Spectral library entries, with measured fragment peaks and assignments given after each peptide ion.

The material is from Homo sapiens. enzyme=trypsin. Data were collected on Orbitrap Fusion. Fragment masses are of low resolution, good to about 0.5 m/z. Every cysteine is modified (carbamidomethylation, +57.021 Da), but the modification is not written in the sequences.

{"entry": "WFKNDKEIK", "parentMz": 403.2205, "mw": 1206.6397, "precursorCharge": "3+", "mz": [120.23,129.08,130.13,131.15,132.16,133.17,139.06,141.13,143.22,144.20,147.18,149.16,157.02,158.14,159.07,160.07,167.18,170.04,171.11,184.39,185.08,187.00,195.52,209.22,210.11,213.15,215.28,216.94,221.15,222.19,225.08,226.11,234.24,240.14,241.11,242.35,243.22,244.29,258.23,259.12,260.16,261.21,271.02,277.23,278.10,286.23,289.37,290.11,291.10,295.21,296.14,297.23,301.06,309.14,314.15,331.72,339.99,341.36,355.08,358.29,359.20,370.16,371.29,373.22,379.32,385.38,388.43,389.44,390.22,417.47,426.48,428.71,432.16,435.02,435.86,437.77,452.28,455.10,469.35,470.30,471.26,487.39,488.30,499.41,511.47,517.44,518.21,525.32,597.38,599.39,600.29,610.41,614.33,632.39,693.46,728.32,729.30,744.34,746.38,747.42], "intensity": [1332,9999,3835,465,3784,330,1903,489,870,547,2741,527,4819,2539,5068,640,280,2712,1108,294,9623,261,377,604,330,2007,304,1618,779,814,1371,694,287,665,289,278,288,599,395,1993,1907,305,326,561,316,377,854,299,348,685,1068,277,323,319,359,267,260,430,314,543,265,316,1007,443,312,448,513,496,310,395,428,630,336,343,505,378,524,298,346,441,476,536,353,366,950,906,538,420,308,287,357,342,260,298,420,973,359,435,950,426], "ion": ["imm F","y1-H2O","","","","","","","","","y1","","","","imm W","","","","","","","","","","","","","","","","","","","","","","","","","y4 2+","","","","","","","","","","","","","","","","","","","","","","","y3-H2O","","","","","","","","","","","","","","","","","","","","","","y8 2+","y4","","","","","","","","y5","","","","","y6","y6 M+1"]}
Conf.: high, 99%

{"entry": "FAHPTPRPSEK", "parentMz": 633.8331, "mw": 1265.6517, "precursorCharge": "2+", "mz": [129.20,138.16,140.90,145.16,147.08,157.10,157.97,175.30,181.35,186.21,210.10,226.05,231.13,235.19,240.37,241.21,244.09,253.13,270.04,278.14,290.13,312.24,316.66,338.19,339.24,355.60,356.28,357.20,367.19,387.35,439.16,443.45,447.41,448.41,452.12,453.92,456.47,460.53,462.96,477.78,502.86,505.82,511.47,515.79,524.90,525.77,526.69,535.94,538.54,540.56,542.82,552.54,553.91,555.17,560.80,562.82,563.63,570.03,572.19,590.27,598.05,599.10,601.61,607.55,615.63,616.31,617.04,624.64,625.40,631.69,636.11,642.40,661.65,662.64,663.63,696.36,702.91,713.38,715.23,744.42,765.52,779.72,783.47,784.27,785.36,792.71,807.27,813.52,814.44,815.55,818.56,825.44,836.52,882.33,894.71,910.29,911.51,912.53,967.52,989.49], "intensity": [1454,392,343,406,291,376,442,551,313,598,457,812,410,436,329,296,433,406,527,1843,299,825,431,1954,535,710,5063,842,298,579,713,402,591,491,598,454,1324,456,342,395,601,356,535,1194,3994,510,344,532,788,446,529,1304,978,363,963,627,782,1003,443,651,374,517,614,640,465,392,382,635,738,341,306,565,1189,411,485,289,308,1263,420,595,644,676,1515,661,498,391,441,503,881,376,336,336,529,395,650,349,9999,2854,312,316], "ion": ["","","","","y1","","","","","","","","","","","","","","","","","","","b3-H2O","","","b3","b3 M+1","","","","","","","","","y8 2+","","","","","","","y9-H2O 2+","y9 2+","","","","","","","","","","","","","","","","","","","","","y5","","","","","","","","","","y6-NH3","","y6","","","","","","","","","","","y7","y7 M+1","","","","","","","y8","y8 M+1","",""]}
Conf.: high, 99%

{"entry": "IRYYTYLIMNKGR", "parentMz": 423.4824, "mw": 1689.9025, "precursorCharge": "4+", "mz": [128.20,129.15,135.29,136.09,137.06,139.07,158.19,169.10,173.15,174.12,175.09,180.99,185.21,199.20,200.21,201.15,202.14,210.02,211.02,212.03,213.03,217.19,219.21,226.23,227.15,228.20,232.16,237.22,238.25,243.15,249.13,250.16,253.20,254.19,265.14,270.20,271.17,275.30,277.17,284.85,299.10,300.20,303.26,326.33,327.21,335.51,337.18,343.32,348.13,349.26,351.24,357.19,359.65,360.35,378.09,385.32,402.24,403.35,405.24,407.83,414.32,416.28,417.13,433.27,434.25,455.24,456.15,457.23,474.25,475.24,504.05,531.27,532.34,545.33,568.27,569.28,588.24,589.30,596.31,597.37,605.26,606.31,607.37,644.40,645.41,646.55,653.36,654.41,669.48,679.32,680.35,697.39,698.41,701.39,718.41,719.42,720.36,831.51,832.51,860.42], "intensity": [338,686,261,9999,817,252,344,612,4670,1040,1367,299,323,1792,344,836,572,707,1293,862,475,751,278,355,761,379,850,1720,280,429,1684,296,2688,564,562,1666,331,280,827,2223,502,299,1049,507,248,268,304,423,387,245,255,402,1304,1645,285,348,548,383,893,855,248,908,561,1233,400,1124,333,971,2500,808,244,914,695,278,1327,558,588,246,1142,582,4958,1848,374,2939,2442,492,574,263,480,937,353,928,277,398,2602,850,368,756,720,272], "ion": ["","","","imm Y","","","","","","","y1","","","","","","","","","","","","","","","","y2","","","","","","b2-NH3","","","b2","","","","","","","y5 2+","","","","","","","","","","y6 2+","","","","","","a3","","","y7 2+ or b3-NH3","","b3","b3 M+1","","","y4-NH3","y4","y4 M+1","","","","","a4","","","","b4","b4 M+1","y5","y5 M+1","","","","","","","","b5-H2O","","b5","b5 M+1","","y6","y6 M+1","","y7","","b6"]}
Conf.: high, 99%